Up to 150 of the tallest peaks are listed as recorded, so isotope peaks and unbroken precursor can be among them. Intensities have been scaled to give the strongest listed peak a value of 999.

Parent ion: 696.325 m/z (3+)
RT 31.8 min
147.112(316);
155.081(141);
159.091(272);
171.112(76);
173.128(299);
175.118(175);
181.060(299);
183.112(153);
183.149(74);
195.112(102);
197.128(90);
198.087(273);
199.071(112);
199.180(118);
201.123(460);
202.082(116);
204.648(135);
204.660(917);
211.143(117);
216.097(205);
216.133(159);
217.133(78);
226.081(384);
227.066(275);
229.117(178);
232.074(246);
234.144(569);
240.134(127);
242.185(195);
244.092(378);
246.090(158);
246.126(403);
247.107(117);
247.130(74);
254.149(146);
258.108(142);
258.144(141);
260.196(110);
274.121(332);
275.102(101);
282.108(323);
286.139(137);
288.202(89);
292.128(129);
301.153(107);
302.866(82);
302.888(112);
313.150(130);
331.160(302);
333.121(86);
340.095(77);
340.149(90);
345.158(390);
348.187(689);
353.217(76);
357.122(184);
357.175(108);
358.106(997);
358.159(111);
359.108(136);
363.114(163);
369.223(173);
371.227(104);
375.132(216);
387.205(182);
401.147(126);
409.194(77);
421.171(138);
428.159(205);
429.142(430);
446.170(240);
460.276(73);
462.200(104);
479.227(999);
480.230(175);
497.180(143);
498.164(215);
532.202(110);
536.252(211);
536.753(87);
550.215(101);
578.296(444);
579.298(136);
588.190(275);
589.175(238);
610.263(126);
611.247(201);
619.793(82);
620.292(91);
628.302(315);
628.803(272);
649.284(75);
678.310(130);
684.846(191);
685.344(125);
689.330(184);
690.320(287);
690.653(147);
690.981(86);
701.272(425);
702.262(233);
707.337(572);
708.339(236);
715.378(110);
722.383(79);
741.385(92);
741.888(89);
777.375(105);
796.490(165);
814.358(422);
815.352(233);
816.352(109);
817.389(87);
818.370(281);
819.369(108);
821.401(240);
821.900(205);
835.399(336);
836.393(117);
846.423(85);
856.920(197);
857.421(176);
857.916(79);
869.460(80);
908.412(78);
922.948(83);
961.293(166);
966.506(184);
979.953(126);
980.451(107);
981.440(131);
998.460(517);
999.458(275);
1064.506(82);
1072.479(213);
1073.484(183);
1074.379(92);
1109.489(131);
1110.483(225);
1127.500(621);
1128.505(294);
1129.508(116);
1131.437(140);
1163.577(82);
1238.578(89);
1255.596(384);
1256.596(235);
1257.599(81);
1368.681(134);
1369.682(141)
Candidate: QDMAC[Carbamidomethyl]LLKEYQEVMNSK (confidence 0.99)
Modified residues: carbamidomethylation on C5; Molecular formula: C87H143N23O30S3; Bonds covered: 16 of 16; Stretches of unproven order: none
Annotation: 479.23 y4, 358.11 b3-NH3, 348.19 y3, 1127.50 y9, 707.34 y6, 234.14 y2, 998.46 y8, 201.12 int. EV-CO, 578.30 y5, 429.14 b4-NH3, 701.27 b6-H2O, 814.36 b7-H2O, 246.13 int. C[Carbamidomethyl]L-CO, 345.16 int. AC[Carbamidomethyl]L, 226.08 b2-H2O, 1255.60 y10, 244.09 b2, 835.40 y7, 274.12 int. C[Carbamidomethyl]L, 147.11 y1, 628.30 y10^2, 331.16 y3-NH3, 1128.51 y9 iso1, 690.32 prec-H2O^3, 818.37 y7-NH3, 999.46 y8 iso1, 227.07 b2-NH3, 588.19 b5-H2O, 628.80 y10^2 iso1, 232.07 int. AC[Carbamidomethyl], 446.17 b4, 821.40 y13^2, 589.18 b5-NH3, 708.34 y6 iso1, 1256.60 y10 iso1, 702.26 b6-NH3, 1110.48 y9-NH3, 375.13 b3, 1072.48 b9-NH3, 536.25 b9-H2O^2, 428.16 b4-H2O, 821.90 y13^2 iso1, 216.10 a2, 856.92 y14^2, 242.19 int. LK, 684.85 y11^2, 689.33 y6-H2O, 357.12 b3-H2O, 1073.48 b9-NH3 iso1, 387.21 int. C[Carbamidomethyl]LL, 229.12 int. EV, 857.42 y14^2 iso1, 480.23 y4 iso1, 363.11 int. MAC[Carbamidomethyl], 216.13 y2-H2O, 246.09 int. MN, 690.65 prec-H2O^3 iso1, 258.11 int. QE, 1369.68 y11 iso1, 258.14 int. KE, 421.17 int. EYQ, 579.30 y5 iso1, 359.11 b3-NH3 iso1, 1368.68 y11, 1109.49 y9-H2O, 981.44 y8-NH3, 292.13 int. YQ, 240.13 int. KE-H2O, 979.95 y16^2, 685.34 y11^2 iso1, 202.08 int. NS, 1129.51 y9 iso2, 357.18 int. QEV, 819.37 y7-NH3 iso1, 980.45 y16^2 iso1, 371.23 int. LKE, 462.20 y4-NH3, 550.22 int. EYQE, 741.39 y12^2, 620.29 y10-NH3^2 iso1, 741.89 y12^2 iso1, 1238.58 y10-NH3, 817.39 y7-H2O, 536.75 b9-H2O^2 iso1, 333.12 int. MNS, 690.98 prec-H2O^3 iso2, 619.79 y10-NH3^2, 1257.60 y10 iso2, 857.92 y14^2 iso2, 409.19 y7-H2O^2, 353.22 int. LKE-H2O, 247.13 int. C[Carbamidomethyl]L-CO iso1

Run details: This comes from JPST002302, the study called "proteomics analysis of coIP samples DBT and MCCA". The sample under study is from Mus musculus. Sample conditions: treatment: anti-MCCA antibody pull-down. Protein digestion was performed with trypsin. Fragmentation by HCD; spectra measured on Q Exactive.